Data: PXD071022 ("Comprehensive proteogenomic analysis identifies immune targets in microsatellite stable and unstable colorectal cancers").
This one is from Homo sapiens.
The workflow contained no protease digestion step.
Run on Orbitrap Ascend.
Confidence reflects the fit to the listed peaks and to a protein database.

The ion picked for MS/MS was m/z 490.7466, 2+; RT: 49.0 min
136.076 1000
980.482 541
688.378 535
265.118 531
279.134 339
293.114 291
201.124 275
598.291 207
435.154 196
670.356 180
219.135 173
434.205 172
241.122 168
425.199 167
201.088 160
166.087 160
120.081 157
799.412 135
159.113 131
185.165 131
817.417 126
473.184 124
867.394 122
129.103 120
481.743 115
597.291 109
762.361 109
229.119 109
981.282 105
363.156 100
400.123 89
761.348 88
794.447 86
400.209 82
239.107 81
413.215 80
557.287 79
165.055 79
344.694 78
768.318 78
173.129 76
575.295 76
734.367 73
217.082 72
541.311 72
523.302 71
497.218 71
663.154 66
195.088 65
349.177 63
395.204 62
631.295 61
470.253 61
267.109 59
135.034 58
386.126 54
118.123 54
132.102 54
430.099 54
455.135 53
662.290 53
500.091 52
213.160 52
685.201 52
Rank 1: YEFKGHSL (secure, 99%)
Intensity explained: 53%
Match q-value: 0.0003
Observed mass: 979.479 Da
Order not shown by the fragments: G5-H6
Peak annotations: [(120.081, "imm(F)"), (132.102, "y1"), (136.076, "imm(Y)"), (195.088, "int GH"), (201.124, "y2-H2O"), (219.135, "y2"), (265.118, "a2"), (293.114, "b2"), (344.694, "y6++"), (395.204, "y4-H2O"), (400.209, "y7-H2O++"), (413.215, "y4"), (425.199, "b7++"), (470.253, "int FKGH"), (481.743, "precursor-H2O++"), (523.302, "y5-H2O"), (541.311, "y5"), (688.378, "y6"), (734.367, "a6"), (762.361, "b6"), (799.412, "y7-H2O"), (817.417, "y7"), (980.482, "precursor")]